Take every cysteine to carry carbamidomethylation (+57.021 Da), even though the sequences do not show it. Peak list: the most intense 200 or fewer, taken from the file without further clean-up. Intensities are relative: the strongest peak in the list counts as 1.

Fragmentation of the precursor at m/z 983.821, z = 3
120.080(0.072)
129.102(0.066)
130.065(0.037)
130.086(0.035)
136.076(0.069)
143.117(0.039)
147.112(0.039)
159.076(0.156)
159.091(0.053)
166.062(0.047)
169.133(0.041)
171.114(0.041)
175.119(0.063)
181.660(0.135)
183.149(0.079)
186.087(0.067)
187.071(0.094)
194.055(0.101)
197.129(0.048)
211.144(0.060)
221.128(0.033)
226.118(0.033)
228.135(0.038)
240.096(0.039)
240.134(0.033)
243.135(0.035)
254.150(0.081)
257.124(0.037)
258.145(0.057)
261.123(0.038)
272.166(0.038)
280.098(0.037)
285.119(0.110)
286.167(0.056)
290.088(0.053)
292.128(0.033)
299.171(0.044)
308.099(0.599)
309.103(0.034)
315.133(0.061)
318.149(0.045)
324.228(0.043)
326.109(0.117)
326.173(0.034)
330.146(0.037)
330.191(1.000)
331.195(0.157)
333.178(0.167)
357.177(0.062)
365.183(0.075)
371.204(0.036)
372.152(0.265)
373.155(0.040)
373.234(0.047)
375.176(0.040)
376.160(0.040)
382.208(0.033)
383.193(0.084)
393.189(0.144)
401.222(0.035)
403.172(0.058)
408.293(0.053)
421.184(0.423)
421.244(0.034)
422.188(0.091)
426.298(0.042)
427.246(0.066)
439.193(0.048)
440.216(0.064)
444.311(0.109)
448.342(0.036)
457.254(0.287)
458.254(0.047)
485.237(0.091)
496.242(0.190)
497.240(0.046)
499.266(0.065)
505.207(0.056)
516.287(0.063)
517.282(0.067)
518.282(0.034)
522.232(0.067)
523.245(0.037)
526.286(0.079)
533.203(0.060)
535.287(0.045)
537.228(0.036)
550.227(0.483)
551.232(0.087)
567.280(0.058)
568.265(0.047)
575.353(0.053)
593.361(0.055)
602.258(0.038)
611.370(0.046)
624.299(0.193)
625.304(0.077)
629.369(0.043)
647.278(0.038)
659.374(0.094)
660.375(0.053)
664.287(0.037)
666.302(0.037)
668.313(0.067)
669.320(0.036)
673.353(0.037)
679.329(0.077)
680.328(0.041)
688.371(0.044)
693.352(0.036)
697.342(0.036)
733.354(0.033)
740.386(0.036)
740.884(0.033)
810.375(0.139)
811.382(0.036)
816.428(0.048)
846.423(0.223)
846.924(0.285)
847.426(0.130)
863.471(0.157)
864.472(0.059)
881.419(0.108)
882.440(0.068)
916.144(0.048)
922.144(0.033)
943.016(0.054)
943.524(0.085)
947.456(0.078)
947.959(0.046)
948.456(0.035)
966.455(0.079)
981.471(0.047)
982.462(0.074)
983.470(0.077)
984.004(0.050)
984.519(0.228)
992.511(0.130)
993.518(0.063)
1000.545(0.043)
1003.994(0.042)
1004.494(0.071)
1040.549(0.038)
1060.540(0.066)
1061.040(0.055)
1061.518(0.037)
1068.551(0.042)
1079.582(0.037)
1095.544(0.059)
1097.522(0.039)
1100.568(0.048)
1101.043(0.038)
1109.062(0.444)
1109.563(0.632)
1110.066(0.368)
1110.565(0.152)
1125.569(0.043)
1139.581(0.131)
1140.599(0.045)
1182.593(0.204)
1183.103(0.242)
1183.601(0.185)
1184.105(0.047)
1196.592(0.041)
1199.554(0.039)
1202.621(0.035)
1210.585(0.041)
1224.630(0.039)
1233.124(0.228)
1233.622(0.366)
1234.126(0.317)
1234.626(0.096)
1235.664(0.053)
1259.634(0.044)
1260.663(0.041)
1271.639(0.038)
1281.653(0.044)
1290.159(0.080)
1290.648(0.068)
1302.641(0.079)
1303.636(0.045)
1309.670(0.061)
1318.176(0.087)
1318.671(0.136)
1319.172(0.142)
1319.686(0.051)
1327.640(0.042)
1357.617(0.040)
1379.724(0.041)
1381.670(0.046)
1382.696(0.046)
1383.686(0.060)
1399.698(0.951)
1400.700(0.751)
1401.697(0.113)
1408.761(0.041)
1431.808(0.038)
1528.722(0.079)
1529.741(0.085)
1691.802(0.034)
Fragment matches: 1109.56 [y20^2 isotope], 1109.06 [y20^2], 1110.07 [y20^2 2nd isotope], 1233.62 [y22^2 isotope], 1234.13 [y22^2 2nd isotope], 846.92 [y15^2 isotope], 372.15 [b4], 1183.10 [y21^2 isotope], 1233.12 [y22^2], 846.42 [y15^2], 1182.59 [y21^2], 624.30 [y6], 496.24 [y4], 1183.60 [y21^2 2nd isotope], 333.18 [y3], 159.08 [a2], 1110.57 [y20^2 3rd isotope], 1319.17 [y24^2 2nd isotope], 810.38 [y7], 1318.67 [y24^2 isotope], 847.43 [y15^2 2nd isotope], 881.42 [y8], 1234.63 [y22^2 3rd isotope], 187.07 [b2], 485.24 [b5], 1318.18 [y24^2], 526.29 [PLLSD internal], 947.46 [y17^2], 625.30 [y6 isotope], 120.08 [imm(F)], 1004.49 [y18^2 isotope], 136.08 [imm(Y)], 1060.54 [y19^2], 129.10 [y1-18], 1309.67 [y24-17^2], 315.13 [b3], 1095.54 [y10], 567.28 [y5], 258.15 [y2-18], 1061.04 [y19^2 isotope], 159.09 [imm(W)], 1184.11 [y21^2 3rd isotope], 947.96 [y17^2 isotope], 299.17 [QGL internal], 324.23 [PLL internal], 1003.99 [y18^2], 373.16 [b4 isotope], 147.11 [y1], 257.12 [AQG internal], 740.39 [y13^2], 811.38 [y7 isotope], 130.09 [y1-17], 948.46 [y17^2 2nd isotope], 740.88 [y13^2 isotope], 292.13 [GAY internal], 733.35 [b7]
Best candidate: DAQGLTFPLLSDPDREVLTAWGAYGEK (90%)
Formula: C133H201N33O43
Intensity explained: 37%
From protein: Putative peroxiredoxin Rv2521 (bcp, P9WIE1)
Taxon: Mycobacterium tuberculosis
Observed mass: 2948.441 Da

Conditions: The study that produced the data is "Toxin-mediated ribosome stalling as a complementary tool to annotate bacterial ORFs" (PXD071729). The biological material was derived from Mycobacterium tuberculosis H37Rv. The proteins underwent trypsin digestion. Measured on Orbitrap Eclipse.